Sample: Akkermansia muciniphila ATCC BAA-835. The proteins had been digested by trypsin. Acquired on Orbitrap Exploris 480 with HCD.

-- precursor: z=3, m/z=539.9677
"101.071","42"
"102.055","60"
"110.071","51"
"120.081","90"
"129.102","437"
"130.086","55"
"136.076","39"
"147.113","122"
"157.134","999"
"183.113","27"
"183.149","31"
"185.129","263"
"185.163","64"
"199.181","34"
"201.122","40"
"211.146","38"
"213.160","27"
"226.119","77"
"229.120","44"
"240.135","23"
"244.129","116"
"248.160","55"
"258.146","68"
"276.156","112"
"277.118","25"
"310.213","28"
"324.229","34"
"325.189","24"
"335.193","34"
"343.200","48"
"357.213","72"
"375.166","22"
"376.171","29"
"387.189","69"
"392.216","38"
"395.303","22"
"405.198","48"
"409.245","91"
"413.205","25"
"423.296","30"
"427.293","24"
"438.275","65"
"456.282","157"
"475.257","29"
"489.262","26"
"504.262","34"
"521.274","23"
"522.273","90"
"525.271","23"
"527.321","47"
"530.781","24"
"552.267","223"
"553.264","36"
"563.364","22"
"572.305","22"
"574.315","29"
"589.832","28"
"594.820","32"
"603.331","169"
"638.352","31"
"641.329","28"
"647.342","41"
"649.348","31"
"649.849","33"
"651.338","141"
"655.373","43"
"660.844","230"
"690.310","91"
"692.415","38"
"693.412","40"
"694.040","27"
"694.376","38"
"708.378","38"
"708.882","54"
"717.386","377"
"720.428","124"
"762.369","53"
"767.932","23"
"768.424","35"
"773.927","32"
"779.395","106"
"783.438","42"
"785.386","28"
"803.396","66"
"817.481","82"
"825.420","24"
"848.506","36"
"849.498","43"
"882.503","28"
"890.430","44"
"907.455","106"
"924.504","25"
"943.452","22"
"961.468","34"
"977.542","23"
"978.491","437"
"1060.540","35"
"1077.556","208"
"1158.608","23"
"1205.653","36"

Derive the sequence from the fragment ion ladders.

The neutral mass is 1616.881 Da for the 3+ precursor at m/z 539.9677.

y series, read from the C-terminus, starting from water plus a proton (19.018):
y1 147.113: +128.095 = K
y2 276.156: +129.043 = E
y3 405.198: +129.042 = E
y4 552.267: +147.069 = F
y5 651.338: +99.071 = V
y6 779.395: +128.057 = Q
y7 907.455: +128.060 = Q
y8 978.491: +71.036 = A
y9 1077.556: +99.065 = V
y10 1205.653: +128.097 = K
Interval from the last y ion to the full peptide (MH+): 412.24 = a gap (residues unknown)

Reading, N- to C-terminus: [412.24 Da]KVAQQVFEEK (unresolved stretches are given as masses).

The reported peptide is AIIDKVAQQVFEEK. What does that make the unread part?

412.24: AIID, 412.232 by calculation
Total: 1616.877 Da calculated, 1616.881 Da from the precursor.

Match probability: 0.99
Ion assignments: 101.071 (Q immonium), 102.055 (E immonium), 120.081 (F immonium), 129.102 (y1-H2O), 130.086 (y1-NH3), 147.113 (y1), 157.134 (a2), 185.129 (b2), 201.122 (internal ID-CO), 229.120 (internal ID), 244.129 (internal DK), 258.146 (y2-H2O), 276.156 (y2), 277.118 (internal FE), 343.200 (internal DKV), 357.213 (internal IDK), 387.189 (y3-H2O), 405.198 (y3), 456.282 (internal IDKV), 552.267 (y4), 594.820 (y10-NH3²⁺), 603.331 (y10²⁺), 651.338 (y5), 660.844 (y11²⁺), 708.378 (y12-H2O²⁺), 708.882 (y12-H2O²⁺ 13C), 717.386 (y12²⁺), 762.369 (y6-NH3), 773.927 (y13²⁺), 779.395 (y6), 890.430 (y7-NH3), 907.455 (y7), 961.468 (y8-NH3), 978.491 (y8), 1060.540 (y9-NH3), 1077.556 (y9), 1205.653 (y10)
Apparently also in the isolation window: DFKPSDLPPYTLVK (3+, m/z 540.63): 690.310 (b6), 720.428 (y6), 803.396 (b7), 817.481 (y7)